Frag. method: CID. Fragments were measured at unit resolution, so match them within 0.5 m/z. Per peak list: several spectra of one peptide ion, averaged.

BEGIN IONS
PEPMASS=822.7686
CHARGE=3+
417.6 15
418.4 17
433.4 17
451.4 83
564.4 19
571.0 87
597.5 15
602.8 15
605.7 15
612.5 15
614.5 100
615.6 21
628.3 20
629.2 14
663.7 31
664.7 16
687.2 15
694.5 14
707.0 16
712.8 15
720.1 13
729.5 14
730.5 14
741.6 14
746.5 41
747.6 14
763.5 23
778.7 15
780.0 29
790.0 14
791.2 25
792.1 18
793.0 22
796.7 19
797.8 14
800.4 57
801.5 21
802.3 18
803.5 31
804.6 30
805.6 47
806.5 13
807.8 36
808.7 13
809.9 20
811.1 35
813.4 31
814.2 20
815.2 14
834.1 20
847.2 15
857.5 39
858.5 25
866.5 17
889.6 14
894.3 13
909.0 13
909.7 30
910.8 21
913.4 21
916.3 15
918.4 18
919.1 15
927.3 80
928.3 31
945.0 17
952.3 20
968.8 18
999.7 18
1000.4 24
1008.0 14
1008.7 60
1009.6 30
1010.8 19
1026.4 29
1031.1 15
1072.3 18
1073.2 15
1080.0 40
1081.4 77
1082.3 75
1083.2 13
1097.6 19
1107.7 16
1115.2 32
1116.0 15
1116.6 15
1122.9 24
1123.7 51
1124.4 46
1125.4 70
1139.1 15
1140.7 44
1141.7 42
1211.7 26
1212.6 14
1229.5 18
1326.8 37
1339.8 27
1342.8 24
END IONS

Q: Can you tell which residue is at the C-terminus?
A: K, lysine.

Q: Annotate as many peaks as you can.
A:
y1 +K(+304.21)	451.4
y2 +Y	614.5
y3 +W	800.4
y4 +G	857.5
y6 +PW	1140.7
y6 2+	571.0
y7 2+ +D	628.3
b4	746.5
b8	1211.7
b9 +D	1326.8
b9 2+	663.7
b11 2+ +PW	805.6
b12 2+ +G	834.1
b13 2+ +W	927.3
b14 2+ +Y	1008.7
y2 isotope	615.6
b4 isotope	747.6
y3 isotope	801.5
y4 isotope	858.5
b8 isotope	1212.6

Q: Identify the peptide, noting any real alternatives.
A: {"(+304.21)-QVTLYTSNDPWGWYK(+304.21)": "99%"}

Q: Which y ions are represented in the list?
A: y1, y2, y3, y4, y6 and y7.